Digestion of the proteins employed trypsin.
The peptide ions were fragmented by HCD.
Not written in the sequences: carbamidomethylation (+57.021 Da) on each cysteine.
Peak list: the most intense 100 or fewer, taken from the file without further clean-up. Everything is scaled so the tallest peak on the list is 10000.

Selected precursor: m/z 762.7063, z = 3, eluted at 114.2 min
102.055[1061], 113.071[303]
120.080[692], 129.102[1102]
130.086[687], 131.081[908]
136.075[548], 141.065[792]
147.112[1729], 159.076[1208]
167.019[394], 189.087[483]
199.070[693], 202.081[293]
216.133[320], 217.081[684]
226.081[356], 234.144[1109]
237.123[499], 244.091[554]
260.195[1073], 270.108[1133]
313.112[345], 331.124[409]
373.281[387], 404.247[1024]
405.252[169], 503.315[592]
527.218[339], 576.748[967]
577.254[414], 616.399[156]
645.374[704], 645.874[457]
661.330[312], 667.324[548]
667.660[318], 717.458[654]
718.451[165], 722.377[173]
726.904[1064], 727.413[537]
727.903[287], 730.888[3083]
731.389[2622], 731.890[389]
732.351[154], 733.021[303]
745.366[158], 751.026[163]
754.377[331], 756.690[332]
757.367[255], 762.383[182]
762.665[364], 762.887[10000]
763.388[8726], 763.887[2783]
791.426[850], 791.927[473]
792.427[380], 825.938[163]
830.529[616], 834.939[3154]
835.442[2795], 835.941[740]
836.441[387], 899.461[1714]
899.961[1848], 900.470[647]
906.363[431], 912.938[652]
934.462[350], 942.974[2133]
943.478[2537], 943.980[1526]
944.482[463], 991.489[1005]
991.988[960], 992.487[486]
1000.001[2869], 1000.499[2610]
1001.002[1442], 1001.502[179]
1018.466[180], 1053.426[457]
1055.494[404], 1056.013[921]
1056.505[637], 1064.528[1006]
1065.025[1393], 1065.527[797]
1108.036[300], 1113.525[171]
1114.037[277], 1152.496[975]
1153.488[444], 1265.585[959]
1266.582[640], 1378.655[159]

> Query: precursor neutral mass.
2285.097 Da, obtained as 3 × (m/z − 1.00728).

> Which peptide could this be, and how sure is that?
* ASENSESEYSRSEITLVGISK, probability 0.99

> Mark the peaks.
147.112 y1, 234.144 y2, 404.247 y4, 503.315 y5, 616.399 y6, 717.458 y7, 830.529 y8, 645.374 y12^2, 726.904 y13^2, 791.426 y14^2, 834.939 y15^2, 899.461 y16^2, 942.974 y17^2, 1000.001 y18^2, 1064.528 y19^2, 1108.036 y20^2, 159.076 b2, 129.102 y1-18, 130.086 y1-17, 216.133 y2-18, 825.938 y15-18^2, 934.462 y17-17^2, 991.489 y18-17^2, 1056.013 y19-17^2, 141.065 b2-18, 270.108 b3-18, 1018.466 b19-17^2, 131.081 a2, 189.087 int SE-28, 199.070 int SE-18, 202.081 int NS, 217.081 int SE, 226.081 int EN-18, 244.091 int EN, 313.112 int SEN-18, 331.124 int SEN, 102.055 imm. E, 136.075 imm. Y, 405.252 y4 iso1, 645.874 y12^2 iso1, 791.927 y14^2 iso1, 792.427 y14^2 iso2, 835.442 y15^2 iso1, 835.941 y15^2 iso2, 836.441 y15^2 iso3, 899.961 y16^2 iso1, 900.470 y16^2 iso2, 943.478 y17^2 iso1, 943.980 y17^2 iso2, 944.482 y17^2 iso3, 991.988 y18-17^2 iso1, 992.487 y18-17^2 iso2, 1000.499 y18^2 iso1, 1001.002 y18^2 iso2, 1001.502 y18^2 iso3, 1056.505 y19-17^2 iso1, 1065.025 y19^2 iso1, 1065.527 y19^2 iso2

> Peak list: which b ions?
b2.

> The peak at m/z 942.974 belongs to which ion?
That peak, m/z 942.974, is y17^2: the last 17 residues (SESEYSRSEITLVGISK), charge 2+.

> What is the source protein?
Putative RNA polymerase II subunit B1 CTD phosphatase RPAP2 (RPAP2, Q8IXW5), residues 311 to 331.